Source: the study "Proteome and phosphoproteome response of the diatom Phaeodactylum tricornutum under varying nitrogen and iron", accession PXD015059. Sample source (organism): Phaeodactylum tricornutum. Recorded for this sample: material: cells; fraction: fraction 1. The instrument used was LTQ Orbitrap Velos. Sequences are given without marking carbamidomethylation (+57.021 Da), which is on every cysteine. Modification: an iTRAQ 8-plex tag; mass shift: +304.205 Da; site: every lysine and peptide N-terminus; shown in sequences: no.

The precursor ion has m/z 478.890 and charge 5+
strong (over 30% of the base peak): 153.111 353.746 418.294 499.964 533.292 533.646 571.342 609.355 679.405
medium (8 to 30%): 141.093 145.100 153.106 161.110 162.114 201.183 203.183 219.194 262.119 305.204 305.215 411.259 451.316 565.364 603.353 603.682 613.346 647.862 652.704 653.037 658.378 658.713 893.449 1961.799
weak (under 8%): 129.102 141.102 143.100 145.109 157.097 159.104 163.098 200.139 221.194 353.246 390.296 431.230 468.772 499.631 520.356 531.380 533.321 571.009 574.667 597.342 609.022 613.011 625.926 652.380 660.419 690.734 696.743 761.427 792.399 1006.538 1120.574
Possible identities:
1. LFNLTKEDDVRK - 99%
Mods: only the fixed ones | Elemental formula: C86[13C]21H180N27[15N]3O30 | Theoretical neutral mass: 2389.4097 Da | Matched intensity: 60% | Bonds covered: 10 of 11 | Measured neutral mass: 2389.414 Da | Stretches of unproven order: V10-R11
Ion assignments:
m/z 353.746: y_3(2+)
m/z 418.294: b_1
m/z 533.646: y_8(3+)
m/z 609.355: y_10(3+)
m/z 499.964: y_7(3+)
m/z 571.342: y_9(3+)
m/z 679.405: b_3
m/z 533.292: y_6(2+)
m/z 658.713: y_11(3+) isotope
m/z 565.364: b_2
m/z 451.316: y_1
m/z 262.119: int. FN
m/z 411.259: y_4(2+)
m/z 658.378: y_11(3+)
m/z 305.215: tag ion
m/z 792.399: int. KEDD
m/z 468.772: y_5(2+)
m/z 390.296: a_1